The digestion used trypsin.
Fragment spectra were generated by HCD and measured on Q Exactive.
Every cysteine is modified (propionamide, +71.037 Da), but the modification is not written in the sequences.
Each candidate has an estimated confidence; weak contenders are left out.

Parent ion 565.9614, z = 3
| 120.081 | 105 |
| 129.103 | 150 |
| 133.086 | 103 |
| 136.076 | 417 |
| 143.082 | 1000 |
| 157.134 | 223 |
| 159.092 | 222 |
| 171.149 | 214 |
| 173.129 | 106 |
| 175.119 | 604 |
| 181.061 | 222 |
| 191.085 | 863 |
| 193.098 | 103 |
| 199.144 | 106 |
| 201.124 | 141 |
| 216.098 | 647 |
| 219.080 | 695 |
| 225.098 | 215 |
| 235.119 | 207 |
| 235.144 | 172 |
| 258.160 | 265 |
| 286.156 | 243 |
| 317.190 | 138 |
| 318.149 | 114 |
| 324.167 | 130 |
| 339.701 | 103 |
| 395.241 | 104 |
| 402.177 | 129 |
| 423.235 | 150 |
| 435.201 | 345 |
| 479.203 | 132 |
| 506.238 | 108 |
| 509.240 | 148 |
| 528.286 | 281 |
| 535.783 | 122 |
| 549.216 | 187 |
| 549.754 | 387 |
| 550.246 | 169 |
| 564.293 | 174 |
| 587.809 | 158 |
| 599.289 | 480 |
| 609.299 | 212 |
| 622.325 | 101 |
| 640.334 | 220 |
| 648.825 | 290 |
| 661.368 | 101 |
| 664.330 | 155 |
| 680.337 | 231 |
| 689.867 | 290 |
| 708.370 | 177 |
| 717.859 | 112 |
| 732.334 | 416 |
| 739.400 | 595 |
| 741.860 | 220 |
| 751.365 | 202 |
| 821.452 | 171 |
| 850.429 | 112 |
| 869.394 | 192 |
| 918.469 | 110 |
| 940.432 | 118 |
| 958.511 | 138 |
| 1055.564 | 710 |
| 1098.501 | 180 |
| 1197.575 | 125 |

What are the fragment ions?
175.119,y_1 +R
609.299,y_5
708.370,y_6 +V
821.452,y_7 +L
958.511,y_8 +H
1055.564,y_9 +P
528.286,y_9(2+)
640.334,y_11(2+) +SH
689.867,y_12(2+) +V
739.400,y_13(2+) +V
219.080,b_2 +SM
318.149,b_3 +V
587.809,y_10-H2O(2+)
191.085,a_2
324.167,internal VSH
423.235,internal VVSH
136.076,imm(Y)

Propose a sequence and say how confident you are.
1) SMVVSHPHLVAEAYR: high

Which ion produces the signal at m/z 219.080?
m/z 219.080, ion b_2, the first 2 residues (SM), charge 1+.